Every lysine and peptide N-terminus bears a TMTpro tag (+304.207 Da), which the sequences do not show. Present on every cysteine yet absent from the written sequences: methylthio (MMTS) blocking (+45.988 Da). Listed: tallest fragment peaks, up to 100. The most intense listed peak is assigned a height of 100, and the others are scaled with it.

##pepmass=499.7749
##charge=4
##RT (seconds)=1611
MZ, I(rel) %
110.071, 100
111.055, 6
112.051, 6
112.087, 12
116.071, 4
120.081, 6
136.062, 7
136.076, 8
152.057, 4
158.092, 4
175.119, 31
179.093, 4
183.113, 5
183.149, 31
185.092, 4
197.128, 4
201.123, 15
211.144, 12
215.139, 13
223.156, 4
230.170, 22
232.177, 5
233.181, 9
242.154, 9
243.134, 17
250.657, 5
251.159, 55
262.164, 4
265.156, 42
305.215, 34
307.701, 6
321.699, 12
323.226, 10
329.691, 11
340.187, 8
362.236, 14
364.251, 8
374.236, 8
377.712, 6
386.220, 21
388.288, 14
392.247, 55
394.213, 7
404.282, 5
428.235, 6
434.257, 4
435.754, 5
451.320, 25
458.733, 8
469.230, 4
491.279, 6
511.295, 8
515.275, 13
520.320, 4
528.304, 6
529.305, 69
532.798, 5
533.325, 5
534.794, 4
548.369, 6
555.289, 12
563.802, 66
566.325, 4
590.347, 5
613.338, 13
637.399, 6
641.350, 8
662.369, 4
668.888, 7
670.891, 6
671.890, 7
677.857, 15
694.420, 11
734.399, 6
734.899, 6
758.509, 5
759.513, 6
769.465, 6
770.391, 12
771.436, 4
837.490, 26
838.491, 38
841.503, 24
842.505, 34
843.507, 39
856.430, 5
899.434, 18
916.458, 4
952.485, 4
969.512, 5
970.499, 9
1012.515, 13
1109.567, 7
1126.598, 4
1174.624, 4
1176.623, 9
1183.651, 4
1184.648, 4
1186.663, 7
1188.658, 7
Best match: SHLEVPLEENVNRR 0.99
Modifications: only the fixed ones
Elemental formula: C79[13C]7H143N25[15N]2O27
Monoisotopic mass: 1995.0822 Da
Precursor mass error: -5.9 ppm
Matched intensity: 55%
Cleavages seen: 10 of 13
Protein: Coiled-coil domain-containing protein 124 (CCDC124, Q96CT7)
Organism: Homo sapiens
Stretches of unproven order: N10-R13
Ion assignments: y1 175.119 | y5++ 329.691 | y6++ 394.213 | y7 916.458 | y7++ 458.733 | y8++ 515.275 | y9 1126.598 | y9++ 563.802 | y10++ 613.338 | y11++ 677.857 | y12++ 734.399 | b1 392.247 | b2 529.305 | b2++ 265.156 | b3++ 321.699 | b4 771.436 | b4++ 386.220 | b5++ 435.754 | y1-NH3 158.092 | y3-NH3 428.235 | y5-NH3 641.350 | y6-NH3 770.391 | y7-NH3 899.434 | y8-NH3 1012.515 | y9-NH3 1109.567 | y9-NH3++ 555.289 | b2-H2O 511.295 | a1 364.251 | internal PL-CO 183.149 | internal VP 197.128 | internal PL 211.144 | internal LE-CO 215.139 | internal LE 243.134 | internal PLE 340.187 | internal PLEE 469.230 | imm. H 110.071 | imm. R-NH3 112.087 | tag ion 305.215 | y12++ iso1 734.899

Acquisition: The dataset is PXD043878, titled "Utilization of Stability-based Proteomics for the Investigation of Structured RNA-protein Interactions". Species: Homo sapiens. Sample details: strain: LNCaP; material: nuclear lysate. The digesting enzyme was trypsin. MS2 spectra: HCD, acquired on Orbitrap Exploris 480.